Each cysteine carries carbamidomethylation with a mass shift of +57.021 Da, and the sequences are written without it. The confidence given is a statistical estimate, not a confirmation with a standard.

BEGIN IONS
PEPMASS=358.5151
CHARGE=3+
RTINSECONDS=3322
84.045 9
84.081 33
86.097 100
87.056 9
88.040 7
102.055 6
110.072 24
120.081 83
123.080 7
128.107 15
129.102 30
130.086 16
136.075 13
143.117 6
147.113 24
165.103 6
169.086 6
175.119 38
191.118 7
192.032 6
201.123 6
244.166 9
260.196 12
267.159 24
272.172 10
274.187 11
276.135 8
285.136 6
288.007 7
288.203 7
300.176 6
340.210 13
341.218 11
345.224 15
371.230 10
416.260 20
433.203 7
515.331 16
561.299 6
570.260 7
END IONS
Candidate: NCFHVAAVR - high, 99%
PTMs: only the fixed ones | Intensity explained: 38% | From protein: N-terminal EF-hand calcium-binding protein 2 (Necab2, Q91ZP9) | Taxon: Mus musculus
Peak identities: {"y1": 175.119, "y2": 274.187, "y3": 345.224, "y4": 416.260, "y5": 515.331, "y7+++": 267.159, "a1": 87.056, "internal VAAV": 341.218, "H immonium": 110.072, "F immonium": 120.081}

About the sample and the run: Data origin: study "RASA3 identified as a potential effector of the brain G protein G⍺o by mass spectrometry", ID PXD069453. The sample was sourced from Mus musculus. Sample details: material: whole brain lysate immunoprecipitate; treatment: anti-Gαo IP, GDP; dose: 100 µM nucleotide; extract: gel plug in-gel tryptic digest. Proteolysis: trypsin. Source instrument: Q Exactive Plus.